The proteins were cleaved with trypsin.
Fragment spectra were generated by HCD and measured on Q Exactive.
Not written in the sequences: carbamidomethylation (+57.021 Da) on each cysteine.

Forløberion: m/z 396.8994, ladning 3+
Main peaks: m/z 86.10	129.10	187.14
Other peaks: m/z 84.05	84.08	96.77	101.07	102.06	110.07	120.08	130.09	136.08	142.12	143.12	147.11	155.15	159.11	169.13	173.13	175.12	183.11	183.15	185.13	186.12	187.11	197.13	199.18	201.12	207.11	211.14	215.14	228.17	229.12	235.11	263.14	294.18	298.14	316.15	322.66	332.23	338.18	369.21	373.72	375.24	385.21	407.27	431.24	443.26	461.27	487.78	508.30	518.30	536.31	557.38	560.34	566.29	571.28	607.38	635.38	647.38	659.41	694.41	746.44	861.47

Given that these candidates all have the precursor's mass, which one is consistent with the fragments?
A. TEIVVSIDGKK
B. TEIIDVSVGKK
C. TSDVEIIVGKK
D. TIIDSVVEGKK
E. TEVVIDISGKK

D (TIIDSVVEGKK).

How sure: confident
Matched peaks:
147.11,y1+
332.23,y3+
461.27,y4+
560.34,y5+
659.41,y6+
746.44,y7+
373.72,y7++
861.47,y8+
431.24,y8++
487.78,y9++
215.14,b2+
129.10,y1-H2O+
130.09,y1-NH3+
443.26,y4-H2O+
197.13,b2-H2O+
187.14,a2+
298.14,int IDS-H2O
316.15,int IDS
84.05,imm(E-H2O)
84.08,imm(K-NH3)
86.10,imm(L/I)
102.06,imm(E)